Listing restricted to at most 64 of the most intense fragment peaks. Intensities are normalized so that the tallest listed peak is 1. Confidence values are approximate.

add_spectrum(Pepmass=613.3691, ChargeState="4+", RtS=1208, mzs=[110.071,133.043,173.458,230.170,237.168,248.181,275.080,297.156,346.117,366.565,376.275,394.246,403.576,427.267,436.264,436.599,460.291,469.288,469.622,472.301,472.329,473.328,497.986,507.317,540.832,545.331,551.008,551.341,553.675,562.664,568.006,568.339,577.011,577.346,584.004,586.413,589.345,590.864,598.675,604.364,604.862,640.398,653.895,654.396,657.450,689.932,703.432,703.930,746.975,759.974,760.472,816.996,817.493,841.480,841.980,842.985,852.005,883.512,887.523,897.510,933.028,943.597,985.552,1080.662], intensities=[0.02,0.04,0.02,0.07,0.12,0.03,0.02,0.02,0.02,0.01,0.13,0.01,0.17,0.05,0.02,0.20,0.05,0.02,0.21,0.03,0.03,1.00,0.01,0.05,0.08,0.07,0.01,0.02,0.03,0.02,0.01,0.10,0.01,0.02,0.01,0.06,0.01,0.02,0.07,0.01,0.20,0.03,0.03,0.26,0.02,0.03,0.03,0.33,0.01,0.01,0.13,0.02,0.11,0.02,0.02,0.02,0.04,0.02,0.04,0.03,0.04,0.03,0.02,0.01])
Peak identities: immonium H = 110.071, immonium C(cam) = 133.043, cleaved tag = 230.170, y2++ = 237.168, int. NC[Carbamidomethyl] = 275.080, int. NC[Carbamidomethyl]A = 346.117, y1 = 376.275, b6+++ = 403.576, b7+++ = 436.599, b8+++ = 469.622, b4++ = 472.301, y2 = 473.328, b9+++ = 507.317, b5++ = 540.832, b10+++ = 545.331, y3 = 586.413, b11+++ = 598.675, b6++ = 604.862, b7++ = 654.396, y4 = 657.450, b8++ = 703.930, b9++ = 760.472, prec+++ = 817.493, b11++ = 897.510, b12++ = 933.028, b4 = 943.597, b5 = 1080.662
Peptide matches:
1. [TMT6plex]-K[TMT6plex]IQDHQVVINC[Carbamidomethyl]AIPK[TMT6plex]	very high
Calculated monoisotopic mass: 2449.4448 Da | Mass error: +1.0 ppm | Intensity explained: 79% | Taxon: Homo sapiens | Order not fixed by the main ion series: K1-D4

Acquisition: Sample organism: Homo sapiens. Sample details: material: sperm from semen; clinical group: normal. The proteins were cleaved with trypsin. MS2 spectra: HCD, acquired on Orbitrap Fusion.